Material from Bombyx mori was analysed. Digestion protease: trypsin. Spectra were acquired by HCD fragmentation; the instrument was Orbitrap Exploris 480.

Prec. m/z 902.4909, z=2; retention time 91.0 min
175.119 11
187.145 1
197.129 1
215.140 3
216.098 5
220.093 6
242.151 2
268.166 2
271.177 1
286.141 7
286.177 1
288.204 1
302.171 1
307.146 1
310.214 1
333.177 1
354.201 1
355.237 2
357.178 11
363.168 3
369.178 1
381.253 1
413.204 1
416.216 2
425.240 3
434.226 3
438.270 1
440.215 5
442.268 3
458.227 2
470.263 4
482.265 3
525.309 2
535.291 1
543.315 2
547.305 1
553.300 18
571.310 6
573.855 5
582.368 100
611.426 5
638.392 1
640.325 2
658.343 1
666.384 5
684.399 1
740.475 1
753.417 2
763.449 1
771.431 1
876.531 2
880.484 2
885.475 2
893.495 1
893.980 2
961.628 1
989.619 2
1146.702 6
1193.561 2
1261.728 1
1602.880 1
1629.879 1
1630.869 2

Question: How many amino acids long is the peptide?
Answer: A total of 15 residues.

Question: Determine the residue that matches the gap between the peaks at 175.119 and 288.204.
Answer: Measured gap 113.085 versus residue mass 113.084: a match to leucine or isoleucine (L/I).

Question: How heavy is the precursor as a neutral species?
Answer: It is 1802.967 Da, since (m/z − 1.00728) × 2 gives that value.

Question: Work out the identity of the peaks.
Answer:
m/z 175.119: y1 +R
m/z 288.204: y2 +I
m/z 611.426: y5 +PLI
m/z 740.475: y6 +E
m/z 582.368: y10++
m/z 216.098: b2 +TN
m/z 363.168: b3 +F
m/z 1193.561: b10
m/z 1629.879: b14
m/z 271.177: y2-NH3
m/z 1146.702: y10-NH3
m/z 573.855: y10-NH3++
m/z 1261.728: y11-NH3
m/z 893.495: parent-H2O++
m/z 893.980: parent-NH3++
m/z 268.166: internal PGL
m/z 1630.869: b14 isotope

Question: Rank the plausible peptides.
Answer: TNFYDPGLREPLIIR 99%

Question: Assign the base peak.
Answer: For m/z 582.368, the assignment is y10++: the last 10 residues (PGLREPLIIR), charge 2+.

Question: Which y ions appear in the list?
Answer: y1, y2, y5, y6 and y10.